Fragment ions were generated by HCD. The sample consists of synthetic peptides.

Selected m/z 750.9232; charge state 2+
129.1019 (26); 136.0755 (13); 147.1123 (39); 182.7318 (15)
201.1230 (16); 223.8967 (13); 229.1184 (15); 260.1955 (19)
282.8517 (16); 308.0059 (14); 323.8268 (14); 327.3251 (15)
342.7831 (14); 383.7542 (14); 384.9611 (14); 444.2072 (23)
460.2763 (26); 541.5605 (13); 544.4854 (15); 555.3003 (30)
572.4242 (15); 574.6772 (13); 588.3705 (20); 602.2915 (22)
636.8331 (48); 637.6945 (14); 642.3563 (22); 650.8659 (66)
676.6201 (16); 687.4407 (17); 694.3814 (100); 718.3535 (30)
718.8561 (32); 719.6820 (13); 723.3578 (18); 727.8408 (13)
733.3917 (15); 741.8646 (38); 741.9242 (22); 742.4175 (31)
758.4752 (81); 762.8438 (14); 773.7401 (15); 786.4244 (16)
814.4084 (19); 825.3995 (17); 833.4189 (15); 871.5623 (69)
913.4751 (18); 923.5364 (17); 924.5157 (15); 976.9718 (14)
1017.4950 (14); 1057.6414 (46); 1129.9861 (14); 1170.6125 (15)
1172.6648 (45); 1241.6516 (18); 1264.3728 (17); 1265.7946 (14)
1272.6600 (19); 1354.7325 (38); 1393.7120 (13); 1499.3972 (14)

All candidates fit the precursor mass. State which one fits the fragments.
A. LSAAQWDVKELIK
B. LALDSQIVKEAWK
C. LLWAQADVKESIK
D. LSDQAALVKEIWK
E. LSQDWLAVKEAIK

E = LSQDWLAVKEAIK.

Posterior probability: 0.99
Identified fragments: [(147.1123, "y1"), (260.1955, "y2"), (460.2763, "y4"), (588.3705, "y5"), (687.4407, "y6"), (758.4752, "y7"), (871.5623, "y8"), (1057.6414, "y9"), (1172.6648, "y10"), (650.8659, "y11 2+"), (694.3814, "y12 2+"), (201.1230, "b2"), (444.2072, "b4"), (814.4084, "b7"), (913.4751, "b8"), (1170.6125, "b10"), (1241.6516, "b11"), (1354.7325, "b12"), (129.1019, "y1-H2O"), (642.3563, "y11-NH3 2+"), (741.9242, "precursor-H2O 2+"), (742.4175, "precursor-NH3 2+")]